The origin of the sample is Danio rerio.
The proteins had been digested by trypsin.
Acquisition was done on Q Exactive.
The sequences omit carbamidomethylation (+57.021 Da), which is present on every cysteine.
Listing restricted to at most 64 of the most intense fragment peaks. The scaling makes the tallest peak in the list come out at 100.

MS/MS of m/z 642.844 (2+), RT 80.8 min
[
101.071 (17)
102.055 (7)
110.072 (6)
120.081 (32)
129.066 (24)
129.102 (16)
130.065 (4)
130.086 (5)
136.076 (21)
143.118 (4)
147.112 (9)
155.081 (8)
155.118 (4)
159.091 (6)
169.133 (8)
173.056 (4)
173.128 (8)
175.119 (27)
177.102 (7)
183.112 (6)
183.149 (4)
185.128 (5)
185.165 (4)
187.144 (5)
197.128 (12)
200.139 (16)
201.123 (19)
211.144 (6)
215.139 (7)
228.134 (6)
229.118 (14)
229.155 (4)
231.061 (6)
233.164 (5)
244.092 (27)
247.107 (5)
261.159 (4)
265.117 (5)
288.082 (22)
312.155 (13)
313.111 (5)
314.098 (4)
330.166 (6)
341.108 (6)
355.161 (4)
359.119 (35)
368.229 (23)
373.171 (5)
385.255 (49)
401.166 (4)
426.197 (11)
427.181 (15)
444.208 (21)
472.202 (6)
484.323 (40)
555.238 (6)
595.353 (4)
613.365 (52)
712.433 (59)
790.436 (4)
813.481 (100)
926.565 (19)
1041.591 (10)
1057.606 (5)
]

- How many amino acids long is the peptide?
  12 residues long.

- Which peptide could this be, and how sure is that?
  AGDDLTVEVPLR (confidence 99%)

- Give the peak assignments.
  a2 (101.071), imm. E (102.055), b2 (129.066), internal-VP-CO (169.133), internal-GD (173.056), internal-TV-CO (173.128), y1 (175.119), internal-TV-H2O (183.112), internal-PL-CO (183.149), internal-LT-CO (187.144), internal-VP (197.128), internal-TV (201.123), internal-PL (211.144), internal-LT (215.139), internal-DL (229.118), internal-DD (231.061), b3 (244.092), internal-GDD (288.082), internal-DLT-H2O (312.155), internal-DLT (330.166), b4-H2O (341.108), b4 (359.119), y3-NH3 (368.229), y3 (385.255), internal-GDDL (401.166), a5 (444.208), b5 (472.202), y4 (484.323), b6-H2O (555.238), y5-H2O (595.353), y5 (613.365), y6 (712.433), y7 (813.481), y8 (926.565), y9 (1041.591)